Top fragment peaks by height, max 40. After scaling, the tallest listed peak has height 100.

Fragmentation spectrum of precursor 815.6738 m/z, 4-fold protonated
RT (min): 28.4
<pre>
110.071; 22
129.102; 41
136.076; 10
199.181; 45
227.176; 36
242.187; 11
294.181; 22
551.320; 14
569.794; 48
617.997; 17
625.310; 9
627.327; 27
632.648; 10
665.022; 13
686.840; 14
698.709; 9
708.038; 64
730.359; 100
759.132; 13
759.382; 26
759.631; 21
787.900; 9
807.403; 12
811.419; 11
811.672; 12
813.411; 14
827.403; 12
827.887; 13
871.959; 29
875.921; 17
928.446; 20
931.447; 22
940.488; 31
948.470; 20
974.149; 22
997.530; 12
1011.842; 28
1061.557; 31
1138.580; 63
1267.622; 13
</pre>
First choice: IILKDQEAYTERPNAHLEPIDFDKEFK - 90%
PTMs: none; Molecular formula: C148H227N37O46; Calculated monoisotopic mass: 3258.6561 Da; Backbone bonds with an ion: 12 of 26; From protein: Pyruvate carboxylase (Celly_0558, F0RAK0); Location: 934-960
Ion assignments: {"110.07": "imm(H)", "129.10": "y1-H2O", "136.08": "imm(Y)", "199.18": "a2", "227.18": "b2", "242.19": "internal LK", "294.18": "y2", "551.32": "y4", "569.79": "y9++", "625.31": "y10-H2O++", "627.33": "b16+++", "665.02": "b17+++", "708.04": "b18+++", "759.13": "y25++++", "759.38": "y12++", "807.40": "y20+++", "811.42": "parent-NH3++++", "811.67": "parent-NH3++++ isotope", "813.41": "y6", "871.96": "b15++", "928.45": "y7", "931.45": "y23+++", "940.49": "b16++", "974.15": "y24+++", "1011.84": "y25+++", "1061.56": "b18++", "1138.58": "y9", "1267.62": "y10"}

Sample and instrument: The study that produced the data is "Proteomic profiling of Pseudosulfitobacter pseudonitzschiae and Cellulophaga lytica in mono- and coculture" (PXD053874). The study covers Cellulophaga lytica and Pseudosulfitobacter pseudonitzschiae. The sample: material: cells from agar colonies; medium: RMAR agar (1.2% agar). The enzyme used for digestion was trypsin. The instrument in this experiment was Orbitrap Exploris 480; ions were fragmented by HCD.